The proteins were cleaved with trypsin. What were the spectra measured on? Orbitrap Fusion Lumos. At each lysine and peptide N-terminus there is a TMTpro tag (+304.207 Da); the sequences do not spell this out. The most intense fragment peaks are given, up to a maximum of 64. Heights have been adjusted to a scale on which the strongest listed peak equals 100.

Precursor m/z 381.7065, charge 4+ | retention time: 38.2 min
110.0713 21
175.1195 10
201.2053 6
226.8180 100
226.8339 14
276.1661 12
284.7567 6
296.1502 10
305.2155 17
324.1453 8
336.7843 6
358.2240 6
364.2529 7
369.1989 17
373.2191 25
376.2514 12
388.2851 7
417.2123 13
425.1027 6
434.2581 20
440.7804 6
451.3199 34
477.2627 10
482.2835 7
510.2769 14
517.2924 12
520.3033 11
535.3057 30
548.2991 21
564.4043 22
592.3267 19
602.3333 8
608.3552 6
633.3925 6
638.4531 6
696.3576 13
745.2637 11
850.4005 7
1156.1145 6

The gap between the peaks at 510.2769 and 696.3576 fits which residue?
A residue mass of 186.0793, that of tryptophan (W), matches the observed gap of 186.0807.

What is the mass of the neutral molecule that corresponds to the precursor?
1522.797 Da, found by subtracting 1.00728 from the m/z and multiplying the difference by 4.

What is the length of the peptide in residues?
The peptide is 10 residues long.

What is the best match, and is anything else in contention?
ATDVHWHPTR (confidence 0.99)

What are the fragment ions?
373.2191: y3
110.0713: H immonium
592.3267: b3
305.2155: tag ion
510.2769: y4
417.2123: y6 2+
696.3576: y5
276.1661: y2
376.2514: b1
175.1195: y1

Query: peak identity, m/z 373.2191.
The peak at m/z 373.2191 is y3: the last 3 residues (PTR), charge 1+.